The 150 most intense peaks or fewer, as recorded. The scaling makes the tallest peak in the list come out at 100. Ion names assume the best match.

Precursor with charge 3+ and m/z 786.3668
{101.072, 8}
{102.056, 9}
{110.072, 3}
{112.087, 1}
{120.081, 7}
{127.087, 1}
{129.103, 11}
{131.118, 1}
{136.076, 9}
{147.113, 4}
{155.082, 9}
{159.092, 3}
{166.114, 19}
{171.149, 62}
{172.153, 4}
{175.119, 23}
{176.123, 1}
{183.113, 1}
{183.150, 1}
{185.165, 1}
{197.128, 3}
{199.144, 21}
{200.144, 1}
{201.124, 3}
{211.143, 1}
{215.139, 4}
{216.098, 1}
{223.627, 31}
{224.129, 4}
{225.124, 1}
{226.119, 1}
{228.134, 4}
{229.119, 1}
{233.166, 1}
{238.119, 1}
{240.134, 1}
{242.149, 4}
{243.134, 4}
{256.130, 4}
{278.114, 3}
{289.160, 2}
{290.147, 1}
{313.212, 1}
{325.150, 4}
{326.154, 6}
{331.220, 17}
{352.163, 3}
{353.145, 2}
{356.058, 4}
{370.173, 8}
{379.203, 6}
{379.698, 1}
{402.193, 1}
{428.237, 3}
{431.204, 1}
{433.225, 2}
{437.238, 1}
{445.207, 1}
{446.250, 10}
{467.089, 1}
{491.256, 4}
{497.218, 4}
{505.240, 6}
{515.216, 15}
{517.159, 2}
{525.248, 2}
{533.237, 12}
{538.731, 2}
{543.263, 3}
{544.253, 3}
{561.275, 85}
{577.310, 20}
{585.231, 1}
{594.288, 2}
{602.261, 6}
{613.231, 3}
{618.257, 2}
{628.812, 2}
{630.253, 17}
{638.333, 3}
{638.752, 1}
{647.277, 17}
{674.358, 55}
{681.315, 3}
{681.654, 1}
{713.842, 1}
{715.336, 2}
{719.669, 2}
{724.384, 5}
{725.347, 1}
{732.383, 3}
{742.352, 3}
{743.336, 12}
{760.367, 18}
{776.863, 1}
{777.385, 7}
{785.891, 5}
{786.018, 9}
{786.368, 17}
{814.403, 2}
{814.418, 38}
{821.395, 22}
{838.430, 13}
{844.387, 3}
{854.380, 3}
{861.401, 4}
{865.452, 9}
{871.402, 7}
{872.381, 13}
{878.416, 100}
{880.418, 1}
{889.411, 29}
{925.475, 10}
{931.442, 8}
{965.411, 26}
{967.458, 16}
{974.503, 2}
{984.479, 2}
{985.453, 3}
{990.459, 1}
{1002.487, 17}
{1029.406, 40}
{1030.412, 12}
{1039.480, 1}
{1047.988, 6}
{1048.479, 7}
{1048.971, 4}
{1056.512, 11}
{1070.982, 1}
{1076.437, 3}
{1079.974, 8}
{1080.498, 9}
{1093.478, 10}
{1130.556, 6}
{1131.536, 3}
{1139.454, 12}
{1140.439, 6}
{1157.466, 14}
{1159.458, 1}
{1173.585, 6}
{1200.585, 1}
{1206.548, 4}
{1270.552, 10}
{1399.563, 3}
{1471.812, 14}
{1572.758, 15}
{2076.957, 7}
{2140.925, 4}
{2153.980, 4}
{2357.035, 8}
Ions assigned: y1 +R = 175.12, y2 +R = 331.22, y2^2 = 166.11, y3 +D = 446.25, y3^2 = 223.63, y4 +D = 561.28, y5 +I = 674.36, y6 +M[Oxidation] = 821.40, y7 +G = 878.42, y8 +C[Trioxidation] = 1029.41, y9 +Q = 1157.47, y10 +I = 1270.55, y18^2 = 1079.97, b2 +VV = 199.14, y2-H2O = 313.21, y3-H2O = 428.24, y4-H2O = 543.26, y4-NH3 = 544.25, y6-H2O^2 = 402.19, y7-CH4SO = 814.42, y8-CH4SO = 965.41, y9-CH4SO = 1093.48, y9-H2O = 1139.45, y9-NH3 = 1140.44, y10-CH4SO = 1206.55, y18-H2O = 2140.93, y18-H2O^2 = 1070.98, a2 = 171.15, parent^3 = 786.37, internal PG-CO = 127.09, internal PG = 155.08, internal VP = 197.13, internal ID-CO = 201.12, internal LE-CO = 215.14, internal TN = 216.10, internal LE-H2O = 225.12, internal NL = 228.13, internal ID = 229.12, internal PGT-H2O = 238.12, internal IQ = 242.15, internal LE = 243.13, internal PGT = 256.13, internal NY = 278.11, internal C[Trioxidation]GM[Oxidation] = 356.06, internal PGTN = 370.17, internal NYNL = 505.24, internal PGTNY = 533.24, internal PGTNYN = 647.28, Q immonium = 101.07, E immonium = 102.06, R-NH3 immonium = 112.09, Y immonium = 136.08, a2 M+1 = 172.15, y1 M+1 = 176.12, y3^2 M+1 = 224.13, y8 M+1 = 1030.41
Proposed sequence: VVPGTNYNLEIQC[Trioxidation]GM[Oxidation]IDDRR (90%)
Formula: C96H157N29O36S2 | Monoisotopic mass: 2356.0787 Da | Backbone bonds with an ion: 11 of 19 | Protein match: Sodium stibogluconate resistance protein (Tb07.27E10.660, Q57ZF5)

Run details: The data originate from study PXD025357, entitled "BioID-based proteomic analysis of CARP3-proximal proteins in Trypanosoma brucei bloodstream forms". Sample organism: Trypanosoma brucei. Experimental condition: material: cells; time: bloodstream form. Protease used: trypsin. Spectrometer: Q Exactive. Fragments with a clear isotope pattern were recalculated as singly charged ions.